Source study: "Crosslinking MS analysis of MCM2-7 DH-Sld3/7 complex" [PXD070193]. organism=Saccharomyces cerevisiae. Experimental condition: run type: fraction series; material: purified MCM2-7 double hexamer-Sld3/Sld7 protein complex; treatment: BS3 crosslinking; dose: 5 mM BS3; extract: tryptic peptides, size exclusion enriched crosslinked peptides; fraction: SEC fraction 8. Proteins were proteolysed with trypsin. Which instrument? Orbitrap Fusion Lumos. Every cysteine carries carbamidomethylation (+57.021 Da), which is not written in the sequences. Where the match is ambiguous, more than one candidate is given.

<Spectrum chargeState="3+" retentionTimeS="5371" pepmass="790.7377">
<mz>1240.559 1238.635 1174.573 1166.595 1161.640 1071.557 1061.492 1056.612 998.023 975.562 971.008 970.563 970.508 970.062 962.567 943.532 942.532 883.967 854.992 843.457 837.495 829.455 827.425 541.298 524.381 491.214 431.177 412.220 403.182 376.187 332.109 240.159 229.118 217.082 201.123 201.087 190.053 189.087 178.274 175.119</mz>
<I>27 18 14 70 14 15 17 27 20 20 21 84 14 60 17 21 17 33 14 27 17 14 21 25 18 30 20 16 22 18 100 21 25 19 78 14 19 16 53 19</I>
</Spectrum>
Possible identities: {"DIFDILSQ[+0.9840]SLAPSIYGHDHIK": "moderate, 70%"}
Peak annotations: 201.123 a2, 1166.595 y10, 883.967 y16++, 491.214 b4, 229.118 b2, 827.425 y15++, 998.023 y18++, 376.187 b3, 1071.557 y19++